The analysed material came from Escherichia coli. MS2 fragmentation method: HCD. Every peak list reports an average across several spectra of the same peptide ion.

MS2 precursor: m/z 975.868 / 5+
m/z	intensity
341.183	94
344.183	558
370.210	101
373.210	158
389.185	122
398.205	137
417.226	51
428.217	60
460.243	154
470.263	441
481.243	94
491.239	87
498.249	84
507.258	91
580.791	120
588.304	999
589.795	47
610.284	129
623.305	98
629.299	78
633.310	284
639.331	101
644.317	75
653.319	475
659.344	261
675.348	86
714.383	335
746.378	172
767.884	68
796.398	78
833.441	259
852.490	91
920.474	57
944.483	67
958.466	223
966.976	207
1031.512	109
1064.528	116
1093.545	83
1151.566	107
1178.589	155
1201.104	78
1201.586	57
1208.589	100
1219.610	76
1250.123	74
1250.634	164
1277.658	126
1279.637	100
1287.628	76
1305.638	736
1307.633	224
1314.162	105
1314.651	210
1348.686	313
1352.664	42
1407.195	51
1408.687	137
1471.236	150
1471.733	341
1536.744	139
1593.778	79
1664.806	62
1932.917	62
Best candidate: RISNSTSPTSFVAWGGGAGTTHLN[+0.9840]VQWQ[+0.9840]PSGGVTEPGSSGSPIYSPEK (prob. 0.75); RISNSTSPTSFVAWGGGAGTTHLN[+0.9840]VQ[+0.9840]WQPSGGVTEPGSSGSPIYSPEK (prob. 0.15)
Annotation, assuming the first:
m/z 373.210: y3
m/z 398.205: int. PSGGV
m/z 417.226: y7^2
m/z 460.243: y4
m/z 507.258: b10-H2O^2
m/z 580.791: b11-H2O^2
m/z 589.795: b11^2
m/z 623.305: y5
m/z 639.331: b12^2
m/z 644.317: y13-H2O^2
m/z 653.319: y13^2
m/z 659.344: b6
m/z 746.378: b7
m/z 767.884: b14^2
m/z 796.398: b15^2
m/z 833.441: y7
m/z 920.474: y8
m/z 944.483: b9
m/z 958.466: y20-NH3^2
m/z 966.976: y20^2
m/z 1031.512: b10
m/z 1064.528: y10
m/z 1151.566: y11
m/z 1178.589: b11
m/z 1201.104: b24^2
m/z 1201.586: b24^2+i
m/z 1208.589: y12
m/z 1250.634: b25^2
m/z 1277.658: b12
m/z 1287.628: y13-H2O
m/z 1305.638: y13
m/z 1314.651: b26^2
m/z 1348.686: b13
m/z 1932.917: y20